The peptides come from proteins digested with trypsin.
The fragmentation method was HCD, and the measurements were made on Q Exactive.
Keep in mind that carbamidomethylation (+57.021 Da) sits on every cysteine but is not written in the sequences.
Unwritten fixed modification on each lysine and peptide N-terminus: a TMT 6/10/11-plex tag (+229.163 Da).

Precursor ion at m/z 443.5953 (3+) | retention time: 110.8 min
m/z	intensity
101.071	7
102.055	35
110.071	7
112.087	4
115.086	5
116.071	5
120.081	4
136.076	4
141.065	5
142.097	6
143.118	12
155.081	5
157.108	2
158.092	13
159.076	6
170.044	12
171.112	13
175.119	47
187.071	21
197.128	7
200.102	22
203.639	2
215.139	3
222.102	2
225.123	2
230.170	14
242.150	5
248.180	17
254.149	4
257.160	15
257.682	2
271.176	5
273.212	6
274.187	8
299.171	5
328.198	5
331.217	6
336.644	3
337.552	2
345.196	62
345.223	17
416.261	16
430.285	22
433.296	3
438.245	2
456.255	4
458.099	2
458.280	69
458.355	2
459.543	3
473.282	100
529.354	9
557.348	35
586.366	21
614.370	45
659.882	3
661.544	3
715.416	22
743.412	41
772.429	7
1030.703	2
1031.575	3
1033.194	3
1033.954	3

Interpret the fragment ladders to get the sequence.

The neutral mass calculated from the precursor m/z 443.5953 and charge 3+ is 1327.764 Da.

For the y series, read from the C-terminus and start from water plus a proton (19.018):
y1 175.119: +156.101 = R
y2 274.187: +99.068 = V
y3 345.223: +71.036 = A
y4 416.261: +71.038 = A
y5 473.282: +57.021 = G
y6 586.366: +113.084 = L/I
y 772.429: +186.063 = a gap (could be W, or A + D, or E + G, in either order)
What is left from the last y ion to MH+: 556.34 = residues left unassigned

From a start of one proton (1.007), the b ions read from the N-terminal end:
b1 345.196: +344.189 = D with the terminal +229.16
b2 458.280: +113.084 = L/I
b3 557.348: +99.068 = V
b4 614.370: +57.022 = G
b5 743.412: +129.042 = E

The peptide comes out as DLVGELGAAVR, calculated mass 1327.766 Da. These steps cannot tell L from I.

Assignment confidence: secure
Peak identities: {"y1 +R": 175.119, "y2 +V": 274.187, "y3 +A": 345.223, "y4 +A": 416.261, "y5 +G": 473.282, "y6 +L": 586.366, "y8 +GE": 772.429, "b1 +D": 345.196, "b2 +L": 458.280, "b3 +V": 557.348, "b4 +G": 614.370, "b5 +E": 743.412, "y1-H2O": 157.108, "y1-NH3": 158.092, "y2-NH3": 257.160, "y3-NH3": 328.198, "y5-NH3": 456.255, "a2": 430.285, "a3": 529.354, "a5": 715.416, "internal-LG-CO": 143.118, "internal-GE-CO": 159.076, "internal-LG": 171.112, "internal-GE": 187.071, "internal-GAA": 200.102, "internal-LGA": 242.150, "internal-GAAV": 299.171, "imm E": 102.055, "imm R-NH3": 112.087, "cleaved tag": 230.170}